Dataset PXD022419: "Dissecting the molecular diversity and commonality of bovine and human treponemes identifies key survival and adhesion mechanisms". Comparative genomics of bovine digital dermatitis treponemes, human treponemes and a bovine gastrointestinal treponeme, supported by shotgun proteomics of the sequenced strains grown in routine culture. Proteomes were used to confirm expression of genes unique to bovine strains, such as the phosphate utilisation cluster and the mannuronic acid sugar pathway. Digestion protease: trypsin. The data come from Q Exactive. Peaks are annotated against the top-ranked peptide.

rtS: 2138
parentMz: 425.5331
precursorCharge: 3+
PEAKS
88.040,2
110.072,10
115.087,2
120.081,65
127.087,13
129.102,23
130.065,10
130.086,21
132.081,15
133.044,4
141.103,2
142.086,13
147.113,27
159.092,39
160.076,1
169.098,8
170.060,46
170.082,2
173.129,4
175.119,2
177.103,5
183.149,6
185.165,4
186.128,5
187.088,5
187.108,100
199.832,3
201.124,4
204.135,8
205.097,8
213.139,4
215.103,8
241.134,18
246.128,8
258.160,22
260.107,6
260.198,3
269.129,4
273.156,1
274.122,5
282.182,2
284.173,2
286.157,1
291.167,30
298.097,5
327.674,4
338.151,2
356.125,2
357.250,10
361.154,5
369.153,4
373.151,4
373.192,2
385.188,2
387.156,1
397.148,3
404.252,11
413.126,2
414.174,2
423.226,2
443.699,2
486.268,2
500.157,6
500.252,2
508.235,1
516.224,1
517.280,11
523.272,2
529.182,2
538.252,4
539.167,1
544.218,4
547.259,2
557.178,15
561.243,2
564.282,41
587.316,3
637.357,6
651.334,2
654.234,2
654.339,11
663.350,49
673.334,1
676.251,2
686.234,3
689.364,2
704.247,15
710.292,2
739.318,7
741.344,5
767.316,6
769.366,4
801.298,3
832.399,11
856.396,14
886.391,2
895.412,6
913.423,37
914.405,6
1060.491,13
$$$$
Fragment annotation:
* 187.108 = a2
* 120.081 = F immonium
* 913.423 = y8
* 147.113 = y1
* 129.102 = y1-H2O
* 130.086 = y1-NH3
* 856.396 = y7
* 1060.491 = y9
* 517.280 = y4
* 654.339 = y5
* 357.250 = y3
* 110.072 = H immonium
* 215.103 = b2
* 895.412 = y8-H2O
* 500.157 = int(SDHC(+57.02))
* 769.366 = y6
* 327.674 = y5^2
* 133.044 = C(cam) immonium
* 397.148 = int(GSDH)
* 260.198 = y2
* 413.126 = int(DHC(+57.02))
* 88.040 = a1
* 385.188 = y6^2
* 500.252 = y4-NH3
* 508.235 = int(HC(+57.02)PI)
Interpretation: DVFGSDHC(+57.02)PIK, firm
Modified residues: carbamidomethylation on C8
Formula: C55H83N15O18S
Error: +1.1 ppm
Backbone bonds with an ion: 9 of 10
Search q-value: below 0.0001
Source protein: Exodeoxyribonuclease (exoA, A0A0B7GZ74)
Protein positions: 243-253
Precursor neutral mass: 1273.577 Da
Probable second peptide in the scan: WVC(+57.02)LSGK, 2+, precursor 425.22. Ions: y2 204.135, b2 286.157, y3 291.167, y4 404.252, y5 564.282, y6 663.350